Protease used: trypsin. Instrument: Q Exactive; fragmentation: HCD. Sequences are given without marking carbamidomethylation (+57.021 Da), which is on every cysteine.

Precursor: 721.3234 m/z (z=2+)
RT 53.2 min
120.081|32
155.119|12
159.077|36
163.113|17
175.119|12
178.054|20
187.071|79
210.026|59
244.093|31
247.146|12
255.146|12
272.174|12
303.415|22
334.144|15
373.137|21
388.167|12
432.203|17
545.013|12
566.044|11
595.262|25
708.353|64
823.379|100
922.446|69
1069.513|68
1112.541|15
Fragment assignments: 175.119 [y1 +R], 272.174 [y2 +P], 432.203 [y3 +C], 595.262 [y4 +Y], 708.353 [y5 +L], 823.379 [y6 +D], 922.446 [y7 +V], 1069.513 [y8 +F], 187.071 [b2 +DA], 244.093 [b3 +G], 373.137 [b4 +E], 255.146 [y2-NH3], 159.077 [a2], 247.146 [int(FV)], 120.081 [imm. F]
Proposed sequence: DAGEFVDLYCPR
Assignment confidence: very high
Not ruled out: nothing close
Modifications: only the fixed ones
Intensity explained: 75%
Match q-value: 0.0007
Precursor neutral mass: 1440.632 Da
Termini: one end was not made by the enzyme
Order not fixed by the main ion series: D1-A2